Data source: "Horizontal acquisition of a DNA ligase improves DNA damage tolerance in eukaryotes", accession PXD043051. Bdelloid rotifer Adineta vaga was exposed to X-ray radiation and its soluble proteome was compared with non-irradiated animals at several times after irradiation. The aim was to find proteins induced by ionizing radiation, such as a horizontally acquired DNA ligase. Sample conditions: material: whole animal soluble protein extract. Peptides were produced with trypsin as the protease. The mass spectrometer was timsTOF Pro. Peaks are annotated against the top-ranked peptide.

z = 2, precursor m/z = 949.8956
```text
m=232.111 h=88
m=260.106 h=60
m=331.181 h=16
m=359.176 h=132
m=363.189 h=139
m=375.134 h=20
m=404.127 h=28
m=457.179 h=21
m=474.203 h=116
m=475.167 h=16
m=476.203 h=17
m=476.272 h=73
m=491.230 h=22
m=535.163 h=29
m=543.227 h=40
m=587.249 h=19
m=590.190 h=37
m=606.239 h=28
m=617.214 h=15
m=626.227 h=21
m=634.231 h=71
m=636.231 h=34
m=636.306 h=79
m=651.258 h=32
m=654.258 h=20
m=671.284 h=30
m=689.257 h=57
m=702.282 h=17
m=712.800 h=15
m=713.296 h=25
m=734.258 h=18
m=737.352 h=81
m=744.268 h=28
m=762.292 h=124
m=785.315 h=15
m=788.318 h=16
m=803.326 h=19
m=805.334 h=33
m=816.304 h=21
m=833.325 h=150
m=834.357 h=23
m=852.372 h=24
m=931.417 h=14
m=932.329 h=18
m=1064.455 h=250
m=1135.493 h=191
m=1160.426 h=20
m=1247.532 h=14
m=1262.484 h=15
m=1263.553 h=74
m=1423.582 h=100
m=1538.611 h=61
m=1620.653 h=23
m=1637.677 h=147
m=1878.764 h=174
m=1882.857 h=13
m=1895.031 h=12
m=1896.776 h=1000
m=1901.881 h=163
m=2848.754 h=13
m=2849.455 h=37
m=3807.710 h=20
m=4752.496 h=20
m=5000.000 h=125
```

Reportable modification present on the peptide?
Yes. Modification(s): carbamidomethylation on C1, carbamidomethylation on C5 and carbamidomethylation on C12.

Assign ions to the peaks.
y3: 363.189
y4: 476.272
y5: 636.306
y6: 737.352
y7: 852.372
y9: 1064.455
y10: 1135.493
y11: 1263.553
y12: 1423.582
y13: 1538.611
b2: 260.106
y8-H2O: 931.417
b8-H2O: 932.329
a2: 232.111
int(DC(+57.02)Q): 404.127
int(PDTC(+57.02)I): 587.249

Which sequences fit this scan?
- C(+57.02)VTDC(+57.02)QADPDTC(+57.02)ISEK 90%

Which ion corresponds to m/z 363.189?
Peak at m/z 363.189, assigned y3: the last 3 residues (SEK), charge 1+.

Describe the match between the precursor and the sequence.
The calculated m/z comes out at 949.8819, for an error of +14.4 ppm.

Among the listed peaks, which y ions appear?
y3, y4, y5, y6, y7, y9, y10, y11, y12 and y13.

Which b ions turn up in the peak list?
b2.